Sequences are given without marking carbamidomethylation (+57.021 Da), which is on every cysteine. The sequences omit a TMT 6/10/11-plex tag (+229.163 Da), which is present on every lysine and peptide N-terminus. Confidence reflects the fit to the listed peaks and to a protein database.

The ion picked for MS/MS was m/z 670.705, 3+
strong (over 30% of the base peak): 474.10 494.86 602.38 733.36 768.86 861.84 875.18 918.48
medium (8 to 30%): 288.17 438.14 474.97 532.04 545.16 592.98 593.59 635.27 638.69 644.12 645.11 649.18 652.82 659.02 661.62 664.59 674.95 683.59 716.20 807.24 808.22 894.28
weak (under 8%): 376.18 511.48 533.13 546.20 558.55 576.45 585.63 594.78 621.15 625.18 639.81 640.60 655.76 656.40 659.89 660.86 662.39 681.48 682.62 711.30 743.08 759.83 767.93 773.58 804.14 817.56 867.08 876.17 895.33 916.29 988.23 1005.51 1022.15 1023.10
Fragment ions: y2 at 288.17, y3 at 474.10, y3 isotope at 474.97, b7(2+) at 494.86, y4 at 545.16, y4 isotope at 546.20, b9(2+) at 602.38, y5 at 644.12, y5 isotope at 645.11, parent-H2O(3+) at 664.59, b10-H2O(2+) or b4 at 674.95, b10(2+) at 683.59, b11(2+) at 733.36, b12(2+) at 768.86, b5 at 804.14, y6 at 807.24, y6 isotope at 808.22, b13(2+) at 861.84, b6 at 875.18, b6 isotope at 876.17, y7 at 894.28, y7 isotope at 895.33, b14(2+) at 918.48
Top hit: FLNAEALQSYVAWLR (0.99)
Chemical formula: C92[13C]4H145N22[15N]O24 | Matched intensity: 67% | Cleavages seen: 10 of 14 | Protein: Myb-binding protein 1A (Mybbp1a, Q7TPV4) | Residues: 395-409 | Species: Mus musculus | Precursor neutral mass: 2009.093 Da | Order not shown by the fragments: F1-E5

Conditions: Material from Mus musculus was analysed. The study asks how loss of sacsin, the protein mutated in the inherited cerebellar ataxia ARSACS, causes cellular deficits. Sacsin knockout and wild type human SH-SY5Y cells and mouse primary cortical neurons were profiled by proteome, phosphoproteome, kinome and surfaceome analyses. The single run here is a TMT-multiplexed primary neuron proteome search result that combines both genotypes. Proteins were digested with trypsin. Fragmentation was done with CID. Fragment tolerance: 0.5 m/z.